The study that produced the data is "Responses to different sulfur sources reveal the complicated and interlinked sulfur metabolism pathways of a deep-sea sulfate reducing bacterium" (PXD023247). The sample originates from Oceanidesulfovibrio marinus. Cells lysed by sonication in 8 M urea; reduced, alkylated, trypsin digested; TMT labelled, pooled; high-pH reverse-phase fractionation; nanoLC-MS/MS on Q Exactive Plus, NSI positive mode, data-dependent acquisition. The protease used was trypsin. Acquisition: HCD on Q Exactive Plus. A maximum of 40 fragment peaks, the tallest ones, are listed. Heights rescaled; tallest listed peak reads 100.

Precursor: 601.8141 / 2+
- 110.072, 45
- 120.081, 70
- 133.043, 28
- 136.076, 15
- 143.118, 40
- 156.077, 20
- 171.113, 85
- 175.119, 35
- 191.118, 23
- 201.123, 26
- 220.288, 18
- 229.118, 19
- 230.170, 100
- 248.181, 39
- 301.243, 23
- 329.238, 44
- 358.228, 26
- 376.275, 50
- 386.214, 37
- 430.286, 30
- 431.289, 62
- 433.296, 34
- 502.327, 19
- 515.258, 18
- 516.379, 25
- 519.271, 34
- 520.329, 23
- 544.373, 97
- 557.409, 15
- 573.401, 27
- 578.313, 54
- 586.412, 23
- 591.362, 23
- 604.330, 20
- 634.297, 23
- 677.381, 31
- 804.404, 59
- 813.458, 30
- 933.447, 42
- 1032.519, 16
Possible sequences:
1. VAVEGLDAC(+57.02)LR (confident)
Modified residues: carbamidomethylation on C9
Matched intensity: 25%
Bonds covered: 6 of 10
From protein: Glucose-1-phosphate thymidylyltransferase (rfbA, A0A6P1ZM82)
Residues: 285-295
Taxon: Oceanidesulfovibrio marinus
Assignments:
ion	m/z
imm(C(cam))	133.043
a(2)	143.118
b(2)	171.113
y(1)	175.119
y(4)	519.271
y(5)	634.297
y(7)	804.404
y(8)	933.447
y(9)	1032.519